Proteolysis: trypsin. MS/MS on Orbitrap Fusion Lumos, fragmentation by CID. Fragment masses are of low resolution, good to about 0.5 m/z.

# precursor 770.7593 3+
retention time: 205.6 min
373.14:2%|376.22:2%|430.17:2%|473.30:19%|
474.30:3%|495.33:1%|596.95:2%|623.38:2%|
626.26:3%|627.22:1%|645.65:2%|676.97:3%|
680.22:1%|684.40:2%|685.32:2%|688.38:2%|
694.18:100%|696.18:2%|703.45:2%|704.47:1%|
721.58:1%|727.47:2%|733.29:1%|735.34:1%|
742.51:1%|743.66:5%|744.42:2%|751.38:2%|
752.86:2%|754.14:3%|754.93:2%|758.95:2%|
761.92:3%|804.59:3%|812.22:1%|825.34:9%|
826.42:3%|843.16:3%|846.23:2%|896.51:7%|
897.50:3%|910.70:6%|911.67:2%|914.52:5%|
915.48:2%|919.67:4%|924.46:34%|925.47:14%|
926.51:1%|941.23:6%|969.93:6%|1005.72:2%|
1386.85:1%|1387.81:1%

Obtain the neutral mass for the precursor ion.
The value is 2309.256 Da, the product of (m/z − 1.00728) and 3.

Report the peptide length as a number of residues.
A total of 20 residues.

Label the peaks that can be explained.
| m/z | ion |
|---|---|
| 373.14 | b3 |
| 430.17 | b4 |
| 473.30 | y2 |
| 474.30 | y2 13C |
| 596.95 | y9 2+ |
| 626.26 | b6 |
| 627.22 | b6 13C |
| 694.18 | y11 2+ |
| 703.45 | y4 |
| 704.47 | y4 13C |
| 743.66 | y12 2+ |
| 804.59 | b16 2+ |
| 825.34 | b8 |
| 826.42 | b8 13C |
| 843.16 | y14 2+ |
| 896.51 | a9 |
| 919.67 | b18 2+ |
| 924.46 | b9 |
| 925.47 | b9 13C |
| 941.23 | y16 2+ |

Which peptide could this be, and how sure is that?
{"(+42.01)-MQAGPVQAVPPPPPVVTEPK(+229.16)": "high, 99%"}

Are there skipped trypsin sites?
Zero missed sites.

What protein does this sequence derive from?
Splicing factor 3A subunit 1 (Sf3a1, D3ZQM0), residues 1 to 20.

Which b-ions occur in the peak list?
b3, b4, b6, b8, b9, b16 and b18.